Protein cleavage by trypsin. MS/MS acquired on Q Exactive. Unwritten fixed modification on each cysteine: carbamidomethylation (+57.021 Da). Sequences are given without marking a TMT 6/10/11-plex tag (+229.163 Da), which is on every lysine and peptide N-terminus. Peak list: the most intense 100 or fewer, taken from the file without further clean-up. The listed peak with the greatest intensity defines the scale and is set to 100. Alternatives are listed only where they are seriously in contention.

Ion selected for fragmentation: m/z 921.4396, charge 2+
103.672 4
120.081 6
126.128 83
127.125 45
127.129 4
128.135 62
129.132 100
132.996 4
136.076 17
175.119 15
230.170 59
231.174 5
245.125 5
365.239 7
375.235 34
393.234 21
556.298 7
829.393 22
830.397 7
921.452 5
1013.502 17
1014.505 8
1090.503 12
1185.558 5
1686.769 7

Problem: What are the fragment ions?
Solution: imm F at 120.081; tag reporter at 126.128; tag reporter at 127.125; tag reporter at 127.129; tag reporter at 128.135; tag reporter at 129.132; imm Y at 136.076; y1+ at 175.119; tag ion at 230.170; tag ion iso1 at 231.174; y2-NH3+ at 245.125; a1+ at 365.239; y3+ at 375.235; b1+ at 393.234; b2+ at 556.298; b5+ at 829.393; b5+ iso1 at 830.397; p++ at 921.452; y8+ at 1013.502; y8+ iso1 at 1014.505; b7+ at 1090.503; y10+ at 1185.558

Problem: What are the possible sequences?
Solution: YYTGDFNYVDISR 0.90

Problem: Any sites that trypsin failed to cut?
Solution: No site was missed.

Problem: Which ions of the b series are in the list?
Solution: b1, b2, b5 and b7.

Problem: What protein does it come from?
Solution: Cathepsin D (ctsd, Q8AWD9), residues 240 to 252.

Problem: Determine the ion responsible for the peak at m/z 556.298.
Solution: Peak m/z 556.298 -> b2+: the first 2 residues (YY), charge 1+.